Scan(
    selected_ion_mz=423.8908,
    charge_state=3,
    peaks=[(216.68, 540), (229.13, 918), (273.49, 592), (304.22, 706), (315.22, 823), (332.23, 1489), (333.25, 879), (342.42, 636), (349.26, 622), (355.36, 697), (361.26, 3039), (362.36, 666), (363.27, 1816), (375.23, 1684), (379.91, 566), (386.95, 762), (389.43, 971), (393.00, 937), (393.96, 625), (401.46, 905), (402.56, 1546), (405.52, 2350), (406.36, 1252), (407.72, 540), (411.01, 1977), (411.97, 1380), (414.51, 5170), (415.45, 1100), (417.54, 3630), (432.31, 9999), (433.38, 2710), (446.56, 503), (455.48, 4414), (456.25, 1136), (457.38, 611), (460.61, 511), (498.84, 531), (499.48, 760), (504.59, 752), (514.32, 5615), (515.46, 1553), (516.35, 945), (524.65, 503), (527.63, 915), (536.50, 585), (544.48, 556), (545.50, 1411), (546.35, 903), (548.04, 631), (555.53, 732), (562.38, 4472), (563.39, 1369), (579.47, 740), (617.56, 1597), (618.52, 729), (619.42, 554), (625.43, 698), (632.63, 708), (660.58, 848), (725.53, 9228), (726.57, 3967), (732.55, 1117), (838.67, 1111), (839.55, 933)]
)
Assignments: {"361.26": "y3 +SVR", "432.31": "y4 +A", "545.50": "y5 +L", "273.49": "y5^2", "304.22": "b2 +RF", "562.38": "b4 +EE", "725.53": "b5 +Y", "363.27": "b5^2", "838.67": "b6 +L", "455.48": "b7^2 +A", "498.84": "b8^2 +S", "544.48": "b4-H2O", "362.36": "y3+i", "563.39": "b4+i", "726.57": "b5+i"}
Rank 1: RFEEYLASVR
Reliability: 0.99
Theoretical neutral mass: 1268.6513 Da | Explained intensity: 43% | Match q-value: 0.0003

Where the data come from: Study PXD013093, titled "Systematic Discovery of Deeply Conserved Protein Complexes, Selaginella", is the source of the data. organism=Selaginella moellendorffii. The sample: run type: fraction series; material: green tissue; extract: native protein extract, size exclusion chromatography; fraction: SEC fraction 30. Protein digestion was performed with trypsin. Data were collected on Orbitrap Fusion Lumos. Fragment tolerance: 0.5 m/z.